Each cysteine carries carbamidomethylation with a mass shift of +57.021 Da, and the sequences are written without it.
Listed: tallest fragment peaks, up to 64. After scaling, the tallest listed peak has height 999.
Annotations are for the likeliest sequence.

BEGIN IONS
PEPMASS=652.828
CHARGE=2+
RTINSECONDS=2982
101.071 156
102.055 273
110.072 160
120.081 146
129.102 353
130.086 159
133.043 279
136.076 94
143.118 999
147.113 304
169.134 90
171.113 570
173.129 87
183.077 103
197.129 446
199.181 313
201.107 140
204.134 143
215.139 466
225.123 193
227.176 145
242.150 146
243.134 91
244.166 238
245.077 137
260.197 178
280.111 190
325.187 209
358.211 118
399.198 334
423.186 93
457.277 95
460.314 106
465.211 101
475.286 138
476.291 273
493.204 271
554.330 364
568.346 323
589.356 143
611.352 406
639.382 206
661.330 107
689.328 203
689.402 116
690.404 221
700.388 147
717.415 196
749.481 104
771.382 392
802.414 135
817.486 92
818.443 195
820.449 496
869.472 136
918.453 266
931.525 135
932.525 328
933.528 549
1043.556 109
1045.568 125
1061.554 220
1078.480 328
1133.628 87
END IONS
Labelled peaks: y(1) = 147.113, y(2) = 204.134, y(5) = 457.277, y(6) = 554.330, y(7) = 611.352, y(8) = 771.382, y(9) = 918.453, y(10) = 1078.480, b(2) = 227.176, y(1)-H2O = 129.102, y(1)-NH3 = 130.086, a(2) = 199.181, F immonium = 120.081, C(cam) immonium = 133.043
First choice: ILCFCGPPGVGK
Certainty: almost certain, 99%
Mods: only the fixed ones | Formula: C58H93N15O15S2 | Explained intensity: 26% | Bond coverage: 8 of 11 | Measured neutral mass: 1303.641 Da | Order not shown by the fragments: P8-V10
Likely also present: VAPEEHPVLLTEAPLNPK, 3+, precursor 652.03. Ions: b(2) = 171.113, y(2) = 244.166, y(3) = 358.211, y(5) = 568.346, y(6) = 639.382, y(8) = 869.472

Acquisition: Sample species: Schistosoma mansoni. Recorded for this sample: material: esophageal fragment; time: adult, 45 days after mouse infection. The enzyme used for digestion was trypsin.